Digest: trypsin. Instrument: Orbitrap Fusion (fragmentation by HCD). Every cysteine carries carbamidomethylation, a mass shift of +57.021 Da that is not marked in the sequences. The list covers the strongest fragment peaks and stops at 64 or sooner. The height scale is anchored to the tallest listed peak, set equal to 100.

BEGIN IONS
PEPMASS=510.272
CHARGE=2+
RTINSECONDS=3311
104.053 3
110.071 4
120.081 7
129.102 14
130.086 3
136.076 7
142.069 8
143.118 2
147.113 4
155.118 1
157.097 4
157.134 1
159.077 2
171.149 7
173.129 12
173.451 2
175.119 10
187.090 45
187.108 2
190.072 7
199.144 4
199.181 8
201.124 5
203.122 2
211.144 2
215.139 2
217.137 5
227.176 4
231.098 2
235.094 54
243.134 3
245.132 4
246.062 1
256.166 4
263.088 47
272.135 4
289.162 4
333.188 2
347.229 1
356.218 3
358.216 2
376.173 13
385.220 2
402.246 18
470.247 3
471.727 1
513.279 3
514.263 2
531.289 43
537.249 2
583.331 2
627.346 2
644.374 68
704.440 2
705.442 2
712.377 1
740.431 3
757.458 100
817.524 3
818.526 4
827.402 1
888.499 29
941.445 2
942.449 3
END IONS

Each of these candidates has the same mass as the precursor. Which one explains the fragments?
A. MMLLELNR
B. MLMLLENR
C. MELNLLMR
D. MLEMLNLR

The answer is A, MMLLELNR.

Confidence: 0.99
Interpreted peaks:
104.05	M immonium
175.12	y1+
199.18	internal LL-CO
215.14	internal LE-CO
217.14	internal ML-CO
227.18	internal LL
235.09	a2+
243.13	internal LE
245.13	internal ML
263.09	b2+
272.14	y2-NH3+
289.16	y2+
356.22	internal LLE
358.22	internal MLL
376.17	b3+
385.22	y3-NH3+
402.25	y3+
513.28	y4-H2O+
514.26	y4-NH3+
531.29	y4+
627.35	y5-NH3+
644.37	y5+
740.43	y6-NH3+
757.46	y6+
888.50	y7+